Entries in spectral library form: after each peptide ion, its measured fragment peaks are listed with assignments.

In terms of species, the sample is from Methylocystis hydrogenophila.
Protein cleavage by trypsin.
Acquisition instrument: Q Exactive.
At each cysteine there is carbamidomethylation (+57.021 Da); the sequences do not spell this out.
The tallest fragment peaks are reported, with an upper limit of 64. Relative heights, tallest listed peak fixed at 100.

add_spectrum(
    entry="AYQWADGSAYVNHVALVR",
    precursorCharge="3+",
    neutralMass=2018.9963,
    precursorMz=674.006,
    msms=[
    (143.118, 12, "int. VA-28"),
    (147.113, 8),
    (159.076, 10, "int. SA"),
    (159.092, 35, "immonium W"),
    (169.133, 10),
    (170.060, 8),
    (171.113, 10, "int. VA"),
    (175.119, 35, "y_1"),
    (185.165, 8),
    (207.113, 100, "a_2"),
    (230.130, 12, "int. WA-28"),
    (231.096, 10),
    (235.108, 42, "b_2"),
    (249.160, 8),
    (252.135, 8),
    (258.125, 12, "int. WA"),
    (270.126, 15),
    (270.181, 8),
    (274.187, 10, "y_2"),
    (276.135, 12),
    (287.151, 12),
    (292.129, 20, "int. YQ"),
    (298.118, 15),
    (313.114, 14),
    (331.126, 8, "int. ADGS"),
    (363.166, 39, "b_3"),
    (369.157, 8),
    (387.272, 12, "y_3"),
    (404.743, 8, "y_7^2+"),
    (458.309, 40, "y_4"),
    (535.808, 23, "y_9^2+"),
    (536.767, 20),
    (549.240, 11),
    (557.376, 30, "y_5"),
    (571.329, 19, "y_10^2+"),
    (584.296, 9),
    (589.969, 29),
    (614.844, 15, "y_11^2+"),
    (643.355, 53, "y_12^2+"),
    (694.436, 36, "y_6"),
    (700.868, 50, "y_13^2+"),
    (727.877, 9, "y_14-17^2+"),
    (736.387, 64, "y_14^2+"),
    (803.435, 15),
    (808.479, 81, "y_7"),
    (820.915, 23, "y_15-17^2+"),
    (829.427, 46, "y_15^2+"),
    (871.409, 8),
    (884.461, 10),
    (884.945, 24, "y_16-17^2+"),
    (890.517, 10, "y_8-17"),
    (896.459, 8),
    (907.550, 52, "y_8"),
    (978.498, 14),
    (998.592, 10),
    (999.589, 21),
    (1070.611, 48, "y_9"),
    (1072.530, 14),
    (1077.564, 12),
    (1141.653, 24, "y_10"),
    (1228.680, 10, "y_11"),
    (1285.698, 14, "y_12"),
    (1400.723, 17, "y_13"),
    (1471.767, 11, "y_14")
]
)
Confidence: 0.99

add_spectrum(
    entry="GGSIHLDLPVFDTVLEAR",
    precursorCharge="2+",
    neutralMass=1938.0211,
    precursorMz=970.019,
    msms=[
    (136.076, 3),
    (175.119, 7, "y_1"),
    (183.150, 3, "int. LP-28"),
    (185.129, 1),
    (201.123, 2, "int. SI"),
    (202.082, 2, "b_3"),
    (211.144, 3, "int. LP"),
    (223.155, 4, "int. IH-28"),
    (246.156, 14, "y_2"),
    (251.150, 11, "int. IH"),
    (269.160, 5),
    (287.172, 4),
    (297.156, 4, "b_4-18"),
    (303.177, 3),
    (348.165, 2),
    (366.176, 8, "int. HLD"),
    (375.200, 4, "y_3"),
    (406.218, 2),
    (407.203, 1),
    (424.230, 20, "a_5"),
    (434.216, 4, "b_5-18"),
    (451.266, 3, "int. SIHL"),
    (452.224, 37, "b_5"),
    (479.261, 9, "int. IHLD"),
    (488.284, 3, "y_4"),
    (520.286, 3),
    (537.314, 13, "a_6"),
    (547.298, 7, "b_6-18"),
    (565.308, 30, "b_6"),
    (571.275, 3),
    (662.327, 6, "b_7-18"),
    (680.336, 39, "b_7"),
    (688.399, 16, "y_6"),
    (747.418, 1),
    (763.318, 2),
    (765.423, 12, "a_8"),
    (775.407, 7, "b_8-18"),
    (793.420, 40, "b_8"),
    (795.414, 2),
    (803.425, 4, "y_7"),
    (812.938, 26, "y_14^2+"),
    (827.428, 2),
    (845.462, 1),
    (876.400, 5),
    (890.467, 1, "b_9"),
    (950.492, 8, "y_8"),
    (961.008, 4, "precursor-18^2+"),
    (961.529, 5),
    (975.474, 4),
    (989.541, 4, "b_10"),
    (992.520, 2),
    (1049.561, 4, "y_9"),
    (1088.565, 3),
    (1146.615, 100, "y_10"),
    (1159.593, 4),
    (1202.670, 3),
    (1251.646, 3, "b_12"),
    (1259.699, 28, "y_11"),
    (1261.691, 5),
    (1369.737, 7),
    (1374.726, 52, "y_12"),
    (1487.808, 33, "y_13"),
    (1624.865, 9, "y_14"),
    (1694.885, 3)
]
)
Confidence: 0.99